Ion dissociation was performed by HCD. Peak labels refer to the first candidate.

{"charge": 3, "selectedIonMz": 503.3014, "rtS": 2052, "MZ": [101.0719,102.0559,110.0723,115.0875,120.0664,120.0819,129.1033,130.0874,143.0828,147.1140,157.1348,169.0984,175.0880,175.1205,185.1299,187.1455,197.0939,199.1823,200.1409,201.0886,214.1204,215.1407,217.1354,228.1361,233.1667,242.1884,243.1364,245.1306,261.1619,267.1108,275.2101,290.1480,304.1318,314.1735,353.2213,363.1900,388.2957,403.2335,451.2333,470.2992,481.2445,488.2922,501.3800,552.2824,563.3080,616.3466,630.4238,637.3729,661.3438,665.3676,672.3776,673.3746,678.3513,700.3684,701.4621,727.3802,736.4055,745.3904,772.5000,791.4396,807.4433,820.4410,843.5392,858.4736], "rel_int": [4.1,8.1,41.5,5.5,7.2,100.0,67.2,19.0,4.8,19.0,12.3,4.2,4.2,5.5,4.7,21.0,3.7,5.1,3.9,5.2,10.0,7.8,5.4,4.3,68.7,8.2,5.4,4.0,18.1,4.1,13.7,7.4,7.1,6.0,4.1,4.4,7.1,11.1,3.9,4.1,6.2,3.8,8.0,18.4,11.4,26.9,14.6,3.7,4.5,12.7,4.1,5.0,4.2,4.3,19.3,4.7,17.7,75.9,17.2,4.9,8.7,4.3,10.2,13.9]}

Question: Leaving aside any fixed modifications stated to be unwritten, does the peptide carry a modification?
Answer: No, there is none to report.

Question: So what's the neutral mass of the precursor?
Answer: Result 1506.882 Da; calc: (m/z − 1.00728) × 3.

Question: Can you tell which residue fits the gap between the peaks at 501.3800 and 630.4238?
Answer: A residue mass of 129.0426, that of glutamate (E), matches the observed gap of 129.0438.

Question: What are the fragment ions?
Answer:
  147.1140 y1
  275.2101 y2
  388.2957 y3
  501.3800 y4
  630.4238 y5
  701.4621 y6
  772.5000 y7
  843.5392 y8
  215.1407 b2
  481.2445 b4
  552.2824 b5
  665.3676 b6
  736.4055 b7
  807.4433 b8
  129.1033 y1-18
  130.0874 y1-17
  470.2992 y9-17^2
  187.1455 a2
  637.3729 a6
  214.1204 AAA internal
  314.1735 EAL internal
  451.2333 LHEA internal
  102.0559 imm. E
  110.0723 imm. H

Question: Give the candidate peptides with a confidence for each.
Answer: TLHEALAAAELLKK (almost certain, 99%)